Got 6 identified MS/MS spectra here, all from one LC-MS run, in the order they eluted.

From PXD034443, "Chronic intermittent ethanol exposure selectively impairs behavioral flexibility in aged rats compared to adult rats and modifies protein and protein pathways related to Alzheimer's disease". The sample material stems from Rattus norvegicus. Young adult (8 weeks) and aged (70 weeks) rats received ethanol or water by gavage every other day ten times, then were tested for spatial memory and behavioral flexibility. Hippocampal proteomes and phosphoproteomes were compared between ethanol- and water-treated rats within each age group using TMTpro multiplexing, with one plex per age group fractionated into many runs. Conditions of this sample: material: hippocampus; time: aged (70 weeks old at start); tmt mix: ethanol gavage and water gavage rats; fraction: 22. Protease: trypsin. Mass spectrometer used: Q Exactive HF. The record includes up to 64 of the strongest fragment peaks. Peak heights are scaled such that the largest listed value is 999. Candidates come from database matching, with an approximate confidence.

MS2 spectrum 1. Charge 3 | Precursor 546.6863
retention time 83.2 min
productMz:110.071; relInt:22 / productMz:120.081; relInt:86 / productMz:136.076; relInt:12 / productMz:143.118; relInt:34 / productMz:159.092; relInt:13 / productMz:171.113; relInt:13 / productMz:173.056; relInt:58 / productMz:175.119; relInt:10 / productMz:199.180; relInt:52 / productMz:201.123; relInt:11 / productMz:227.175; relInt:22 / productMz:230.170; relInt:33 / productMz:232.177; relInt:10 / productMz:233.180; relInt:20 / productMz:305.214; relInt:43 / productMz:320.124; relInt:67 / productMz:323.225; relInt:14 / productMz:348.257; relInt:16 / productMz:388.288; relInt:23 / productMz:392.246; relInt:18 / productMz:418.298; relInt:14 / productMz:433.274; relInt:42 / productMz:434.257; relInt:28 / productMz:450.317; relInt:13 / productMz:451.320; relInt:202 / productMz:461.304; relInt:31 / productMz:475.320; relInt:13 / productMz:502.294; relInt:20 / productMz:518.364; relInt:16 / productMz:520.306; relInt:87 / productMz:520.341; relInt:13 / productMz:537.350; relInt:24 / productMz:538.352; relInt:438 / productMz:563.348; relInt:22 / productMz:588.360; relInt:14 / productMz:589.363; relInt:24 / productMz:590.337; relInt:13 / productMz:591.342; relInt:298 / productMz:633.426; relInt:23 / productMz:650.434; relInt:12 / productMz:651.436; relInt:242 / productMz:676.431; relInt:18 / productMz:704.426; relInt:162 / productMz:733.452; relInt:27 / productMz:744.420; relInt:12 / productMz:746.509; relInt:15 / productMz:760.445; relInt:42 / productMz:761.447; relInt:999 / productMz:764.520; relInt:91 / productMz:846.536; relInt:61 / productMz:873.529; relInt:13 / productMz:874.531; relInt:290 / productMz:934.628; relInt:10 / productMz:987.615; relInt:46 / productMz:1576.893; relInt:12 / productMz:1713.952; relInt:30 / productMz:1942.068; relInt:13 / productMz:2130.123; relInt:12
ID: (+304.21)-SQALGILLSK(+304.21), confident
Matched peaks: y1 at 451.320, y2 at 538.352, y3 at 651.436, y4 at 764.520, y6 at 934.628, b1 at 392.246, b2 at 520.306, b3 at 591.342, b4 at 704.426, b5 at 761.447, b6 at 874.531, b7 at 987.615, y2-H2O at 520.341, y3-H2O at 633.426, y4-H2O at 746.509, b2-H2O at 502.294, b5-NH3 at 744.420, a3 at 563.348, a4 at 676.431, a5 at 733.452, a6 at 846.536, internal-LG-CO at 143.118, internal-LG at 171.113, internal-IL-CO at 199.180, internal-LS at 201.123, internal-IL at 227.175, whole tag at 305.214

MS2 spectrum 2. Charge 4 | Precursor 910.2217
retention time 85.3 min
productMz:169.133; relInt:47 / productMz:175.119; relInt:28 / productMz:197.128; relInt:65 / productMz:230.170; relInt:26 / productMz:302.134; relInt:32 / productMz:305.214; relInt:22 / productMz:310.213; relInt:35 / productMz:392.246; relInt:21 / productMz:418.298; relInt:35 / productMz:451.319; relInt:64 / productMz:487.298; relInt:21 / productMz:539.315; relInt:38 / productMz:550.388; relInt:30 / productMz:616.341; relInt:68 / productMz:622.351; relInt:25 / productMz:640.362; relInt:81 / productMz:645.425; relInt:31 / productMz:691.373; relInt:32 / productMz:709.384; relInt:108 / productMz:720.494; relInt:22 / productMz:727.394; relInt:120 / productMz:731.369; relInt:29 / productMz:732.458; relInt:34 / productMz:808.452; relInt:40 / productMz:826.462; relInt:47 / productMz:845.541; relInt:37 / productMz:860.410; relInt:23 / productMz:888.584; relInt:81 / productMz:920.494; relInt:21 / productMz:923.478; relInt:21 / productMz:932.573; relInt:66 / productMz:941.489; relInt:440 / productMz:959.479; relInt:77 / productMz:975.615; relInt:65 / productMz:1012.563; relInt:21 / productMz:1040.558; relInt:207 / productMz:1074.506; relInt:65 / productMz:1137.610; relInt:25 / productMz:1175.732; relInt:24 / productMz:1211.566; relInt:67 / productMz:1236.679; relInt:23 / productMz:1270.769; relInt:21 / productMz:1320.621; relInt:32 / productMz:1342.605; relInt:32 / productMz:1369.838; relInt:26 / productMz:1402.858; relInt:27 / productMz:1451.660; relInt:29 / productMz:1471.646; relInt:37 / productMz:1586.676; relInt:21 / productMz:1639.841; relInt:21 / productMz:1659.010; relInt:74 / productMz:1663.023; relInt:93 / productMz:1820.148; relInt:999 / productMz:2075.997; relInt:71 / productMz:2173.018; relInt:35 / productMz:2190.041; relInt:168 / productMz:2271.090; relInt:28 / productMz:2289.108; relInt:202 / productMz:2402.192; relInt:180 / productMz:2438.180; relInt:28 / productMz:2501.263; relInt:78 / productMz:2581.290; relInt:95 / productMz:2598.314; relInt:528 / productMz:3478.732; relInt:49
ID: (+304.21)-SFTSVDVPVIVNGK(+304.21)DEMHDVEDELAQR, confident
Matched peaks: y1 at 175.119, y4 at 487.298, y5 at 616.341, y6 at 731.369, y7 at 860.410, y8 at 959.479, y9 at 1074.506, y10 at 1211.566, y11 at 1342.605, y12 at 1471.646, y13 at 1586.676, y15 at 2075.997, y16 at 2190.041, y17 at 2289.108, y18 at 2402.192, y19 at 2501.263, y20 at 2598.314, b1 at 392.246, b2 at 539.315, b3 at 640.362, b4 at 727.394, b5 at 826.462, b6 at 941.489, b7 at 1040.558, b8 at 1137.610, b9 at 1236.679, y16-NH3 at 2173.018, y17-H2O at 2271.090, y20-NH3 at 2581.290, b3-H2O at 622.351, b4-H2O at 709.384, b5-H2O at 808.452, b6-H2O at 923.478, a7 at 1012.563, internal-VP-CO at 169.133, internal-VP at 197.128, internal-SVD at 302.134, internal-PVI at 310.213, whole tag at 305.214

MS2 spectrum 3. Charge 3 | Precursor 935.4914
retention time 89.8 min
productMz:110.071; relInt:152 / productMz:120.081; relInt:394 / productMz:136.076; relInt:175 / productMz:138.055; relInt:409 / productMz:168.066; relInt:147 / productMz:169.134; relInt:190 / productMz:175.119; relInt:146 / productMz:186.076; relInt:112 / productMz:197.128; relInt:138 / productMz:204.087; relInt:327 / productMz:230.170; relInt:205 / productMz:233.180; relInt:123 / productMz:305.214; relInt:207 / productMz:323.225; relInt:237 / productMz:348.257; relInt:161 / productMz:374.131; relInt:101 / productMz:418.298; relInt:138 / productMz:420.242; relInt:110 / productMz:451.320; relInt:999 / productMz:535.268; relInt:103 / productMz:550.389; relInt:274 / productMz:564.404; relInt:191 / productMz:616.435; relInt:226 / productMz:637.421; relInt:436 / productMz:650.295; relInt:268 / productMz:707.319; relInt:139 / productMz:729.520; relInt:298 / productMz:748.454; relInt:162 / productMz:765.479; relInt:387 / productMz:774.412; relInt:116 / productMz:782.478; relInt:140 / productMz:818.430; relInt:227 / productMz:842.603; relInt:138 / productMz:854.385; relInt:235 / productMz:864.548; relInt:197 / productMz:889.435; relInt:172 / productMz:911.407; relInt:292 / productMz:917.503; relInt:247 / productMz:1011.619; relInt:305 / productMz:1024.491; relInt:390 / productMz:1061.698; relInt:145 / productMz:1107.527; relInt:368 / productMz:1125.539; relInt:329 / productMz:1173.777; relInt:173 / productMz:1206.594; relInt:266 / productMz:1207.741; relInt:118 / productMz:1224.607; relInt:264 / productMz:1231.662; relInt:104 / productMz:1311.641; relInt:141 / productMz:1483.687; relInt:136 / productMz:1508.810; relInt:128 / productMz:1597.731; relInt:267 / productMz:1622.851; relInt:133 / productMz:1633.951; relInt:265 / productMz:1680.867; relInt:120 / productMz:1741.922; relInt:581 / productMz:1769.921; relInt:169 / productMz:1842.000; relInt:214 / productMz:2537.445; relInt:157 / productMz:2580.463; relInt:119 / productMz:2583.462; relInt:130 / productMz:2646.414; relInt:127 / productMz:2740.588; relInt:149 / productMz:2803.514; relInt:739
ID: (+304.21)-VLVIITDGEASDNGNIDAAQDITR, probable
Matched peaks: y1 at 175.119, y7 at 774.412, y8 at 889.435, b3 at 616.435, b4 at 729.520, b5 at 842.603, whole tag at 305.214
Another precursor seems to contribute: (+304.21)-DDNGFGLTVSGDNPVFVQSVK(+304.21) (3+, m/z 935.16): y1 at 451.320, b2 at 535.268, y2 at 550.389, y3 at 637.421, y4 at 765.479, y5 at 864.548, y6 at 1011.619, y8 at 1207.741

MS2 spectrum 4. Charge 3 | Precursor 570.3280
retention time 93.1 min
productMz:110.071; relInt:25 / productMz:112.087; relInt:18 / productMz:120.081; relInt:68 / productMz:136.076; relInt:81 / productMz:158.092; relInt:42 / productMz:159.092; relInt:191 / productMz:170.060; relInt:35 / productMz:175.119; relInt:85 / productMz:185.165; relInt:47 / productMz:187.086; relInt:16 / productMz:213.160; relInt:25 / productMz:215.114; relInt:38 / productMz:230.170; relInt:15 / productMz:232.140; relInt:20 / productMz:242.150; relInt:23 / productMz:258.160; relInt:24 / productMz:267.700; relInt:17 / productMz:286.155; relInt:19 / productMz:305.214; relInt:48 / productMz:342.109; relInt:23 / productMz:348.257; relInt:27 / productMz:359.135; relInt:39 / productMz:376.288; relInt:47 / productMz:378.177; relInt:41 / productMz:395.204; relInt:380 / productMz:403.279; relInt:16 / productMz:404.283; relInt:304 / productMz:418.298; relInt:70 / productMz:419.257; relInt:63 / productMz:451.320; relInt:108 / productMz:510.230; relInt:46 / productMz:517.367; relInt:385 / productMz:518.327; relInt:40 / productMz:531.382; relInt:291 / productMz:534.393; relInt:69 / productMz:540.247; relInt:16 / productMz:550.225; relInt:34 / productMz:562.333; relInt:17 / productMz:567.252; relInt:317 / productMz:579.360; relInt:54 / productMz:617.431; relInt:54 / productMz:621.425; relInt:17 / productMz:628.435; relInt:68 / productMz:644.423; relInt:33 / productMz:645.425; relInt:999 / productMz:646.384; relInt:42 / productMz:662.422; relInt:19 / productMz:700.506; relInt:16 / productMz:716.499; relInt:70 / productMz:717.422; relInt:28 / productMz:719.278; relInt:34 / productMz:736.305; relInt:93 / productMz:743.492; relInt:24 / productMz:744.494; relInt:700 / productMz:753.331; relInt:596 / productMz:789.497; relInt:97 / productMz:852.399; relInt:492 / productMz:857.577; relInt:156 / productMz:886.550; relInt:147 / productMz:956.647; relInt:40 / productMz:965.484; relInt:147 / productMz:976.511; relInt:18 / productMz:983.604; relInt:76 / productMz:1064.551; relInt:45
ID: (+304.21)-VLQVIVWGDYGR, confident
Matched peaks: y1 at 175.119, y2 at 232.140, y3 at 395.204, y4 at 510.230, y5 at 567.252, y6 at 753.331, y7 at 852.399, y8 at 965.484, y9 at 1064.551, b1 at 404.283, b2 at 517.367, b3 at 645.425, b4 at 744.494, b5 at 857.577, b6 at 956.647, y1-NH3 at 158.092, y2-NH3 at 215.114, y3-NH3 at 378.177, y5-NH3 at 550.225, y6-NH3 at 736.305, a1 at 376.288, a3 at 617.431, a4 at 716.499, internal-VI-CO at 185.165, internal-VI at 213.160, internal-LQ at 242.150, internal-VW-CO at 258.160, internal-VW at 286.155, internal-WGD at 359.135, imm. R-NH3 at 112.087, imm. Y at 136.076, imm. W at 159.092, whole tag at 305.214

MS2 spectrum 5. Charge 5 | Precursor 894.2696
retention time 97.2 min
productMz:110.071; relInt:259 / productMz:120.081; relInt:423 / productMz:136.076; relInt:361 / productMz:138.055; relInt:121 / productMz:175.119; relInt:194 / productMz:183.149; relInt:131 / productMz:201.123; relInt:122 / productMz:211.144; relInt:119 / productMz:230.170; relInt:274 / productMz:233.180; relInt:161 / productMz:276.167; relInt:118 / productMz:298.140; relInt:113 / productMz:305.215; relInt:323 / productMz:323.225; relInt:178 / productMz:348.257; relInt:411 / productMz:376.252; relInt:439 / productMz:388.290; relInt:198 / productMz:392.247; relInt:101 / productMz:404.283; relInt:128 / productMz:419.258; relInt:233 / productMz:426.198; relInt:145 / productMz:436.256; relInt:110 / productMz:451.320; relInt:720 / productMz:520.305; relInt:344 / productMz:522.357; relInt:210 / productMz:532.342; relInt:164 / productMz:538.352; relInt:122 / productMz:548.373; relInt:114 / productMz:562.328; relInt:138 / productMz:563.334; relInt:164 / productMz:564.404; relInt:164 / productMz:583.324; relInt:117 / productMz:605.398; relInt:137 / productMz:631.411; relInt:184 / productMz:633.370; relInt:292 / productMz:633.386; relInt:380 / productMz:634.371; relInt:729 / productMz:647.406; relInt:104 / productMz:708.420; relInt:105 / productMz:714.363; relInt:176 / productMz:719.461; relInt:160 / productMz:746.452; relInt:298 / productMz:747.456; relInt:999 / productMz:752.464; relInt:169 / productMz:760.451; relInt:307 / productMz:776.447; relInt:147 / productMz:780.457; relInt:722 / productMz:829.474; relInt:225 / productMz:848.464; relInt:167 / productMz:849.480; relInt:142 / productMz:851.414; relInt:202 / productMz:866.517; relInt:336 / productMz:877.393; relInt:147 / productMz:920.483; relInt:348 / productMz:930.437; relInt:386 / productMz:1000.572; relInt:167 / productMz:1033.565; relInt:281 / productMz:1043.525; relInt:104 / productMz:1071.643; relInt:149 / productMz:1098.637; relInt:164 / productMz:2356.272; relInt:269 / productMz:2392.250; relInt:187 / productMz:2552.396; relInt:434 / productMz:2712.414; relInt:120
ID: (+304.21)-MFMSELSGNIIDIC(+57.02)PVGALTSK(+304.21)PYAFTARPWETR, probable
Matched peaks: y1 at 175.119, y2 at 276.167, y18 at 2356.272, y20 at 2552.396, y21 at 2712.414, b1 at 436.256, b2 at 583.324, b3 at 714.363, b5 at 930.437, b6 at 1043.525, imm. F at 120.081, imm. Y at 136.076, whole tag at 305.215

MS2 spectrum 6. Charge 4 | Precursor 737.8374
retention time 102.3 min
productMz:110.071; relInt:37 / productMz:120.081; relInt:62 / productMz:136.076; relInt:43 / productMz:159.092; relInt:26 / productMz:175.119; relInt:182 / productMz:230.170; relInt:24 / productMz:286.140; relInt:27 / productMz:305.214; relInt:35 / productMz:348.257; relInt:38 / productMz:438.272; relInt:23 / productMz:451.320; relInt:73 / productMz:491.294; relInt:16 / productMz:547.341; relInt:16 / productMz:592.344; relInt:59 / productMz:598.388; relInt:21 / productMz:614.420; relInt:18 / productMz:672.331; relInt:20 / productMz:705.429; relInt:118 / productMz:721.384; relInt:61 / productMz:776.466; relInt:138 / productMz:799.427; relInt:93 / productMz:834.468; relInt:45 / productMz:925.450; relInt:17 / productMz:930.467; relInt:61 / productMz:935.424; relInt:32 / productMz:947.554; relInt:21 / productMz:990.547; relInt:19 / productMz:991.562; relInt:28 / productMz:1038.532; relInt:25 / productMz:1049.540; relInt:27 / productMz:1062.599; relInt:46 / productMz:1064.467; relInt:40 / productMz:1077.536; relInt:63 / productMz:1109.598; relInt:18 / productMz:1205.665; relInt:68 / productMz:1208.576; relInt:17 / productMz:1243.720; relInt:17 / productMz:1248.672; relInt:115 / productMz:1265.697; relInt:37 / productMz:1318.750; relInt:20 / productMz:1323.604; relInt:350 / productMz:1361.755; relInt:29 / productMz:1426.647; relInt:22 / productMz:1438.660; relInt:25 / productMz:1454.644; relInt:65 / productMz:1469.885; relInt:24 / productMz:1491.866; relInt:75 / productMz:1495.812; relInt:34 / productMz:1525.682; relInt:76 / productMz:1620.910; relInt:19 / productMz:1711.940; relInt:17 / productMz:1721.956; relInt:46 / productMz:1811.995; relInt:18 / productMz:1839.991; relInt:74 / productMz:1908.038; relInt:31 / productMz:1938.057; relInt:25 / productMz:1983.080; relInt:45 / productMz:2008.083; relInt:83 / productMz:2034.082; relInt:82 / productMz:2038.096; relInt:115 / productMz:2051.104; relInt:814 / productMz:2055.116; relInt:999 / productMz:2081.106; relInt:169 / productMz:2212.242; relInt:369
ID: (+304.21)-ELHDMFMDMAM(+15.99)LVESQGEMIDR, confident
Matched peaks: y1 at 175.119, y8 at 935.424, y9 at 1064.467, b2 at 547.341, b4 at 799.427, b5 at 930.467, b6 at 1077.536, b7 at 1208.576, b8 at 1323.604, b9 at 1454.644, b10 at 1525.682, a6 at 1049.540, a9 at 1426.647, imm. H at 110.071, imm. F at 120.081, whole tag at 305.214